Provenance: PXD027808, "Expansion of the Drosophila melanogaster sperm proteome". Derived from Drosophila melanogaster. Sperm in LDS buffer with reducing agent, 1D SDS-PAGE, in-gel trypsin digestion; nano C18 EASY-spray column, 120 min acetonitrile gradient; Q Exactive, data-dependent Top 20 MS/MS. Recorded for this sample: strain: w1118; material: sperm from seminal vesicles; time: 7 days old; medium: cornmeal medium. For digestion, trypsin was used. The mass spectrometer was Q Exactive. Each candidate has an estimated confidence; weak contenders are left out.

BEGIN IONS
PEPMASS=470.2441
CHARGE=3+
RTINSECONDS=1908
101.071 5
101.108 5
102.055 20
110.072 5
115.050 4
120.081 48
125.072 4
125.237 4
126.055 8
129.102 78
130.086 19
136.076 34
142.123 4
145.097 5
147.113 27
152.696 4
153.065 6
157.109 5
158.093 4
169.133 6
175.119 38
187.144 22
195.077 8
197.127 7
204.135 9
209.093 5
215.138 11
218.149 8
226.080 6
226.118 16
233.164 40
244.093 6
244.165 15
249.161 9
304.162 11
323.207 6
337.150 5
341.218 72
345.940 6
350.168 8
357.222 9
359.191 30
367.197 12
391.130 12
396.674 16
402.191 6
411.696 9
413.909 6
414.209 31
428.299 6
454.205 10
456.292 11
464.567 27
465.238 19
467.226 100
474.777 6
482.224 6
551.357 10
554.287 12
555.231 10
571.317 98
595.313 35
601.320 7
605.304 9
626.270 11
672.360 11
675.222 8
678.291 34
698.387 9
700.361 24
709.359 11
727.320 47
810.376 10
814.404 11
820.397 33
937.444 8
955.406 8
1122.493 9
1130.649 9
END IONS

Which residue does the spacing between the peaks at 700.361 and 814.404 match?
Delta = 114.043; match: asparagine (N) (residue mass 114.043).

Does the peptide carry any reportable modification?
Negative.

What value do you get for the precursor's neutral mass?
Taking the proton mass 1.00728 off the m/z and then multiplying by 3 gives 1407.710 Da.

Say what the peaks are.
175.119 is y1; 304.162 is y2; 467.226 is y3; 595.313 is y4; 709.359 is y5; 357.222 is b3; 456.292 is b4; 571.317 is b5; 700.361 is b6; 814.404 is b7; 157.109 is y1-18; 158.093 is y1-17; 820.397 is y6-18; 120.081 is b2-17^2+; 554.287 is b5-17; 428.299 is a4; 464.567 is parent-17^3+; 101.108 is imm. K; 102.055 is imm. E; 136.076 is imm. Y

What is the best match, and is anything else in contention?
RVTVDENKYER (0.99)

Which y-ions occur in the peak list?
y1, y2, y3, y4 and y5.

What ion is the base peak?
The peak at m/z 467.226 is y3: the last 3 residues (YER), charge 1+.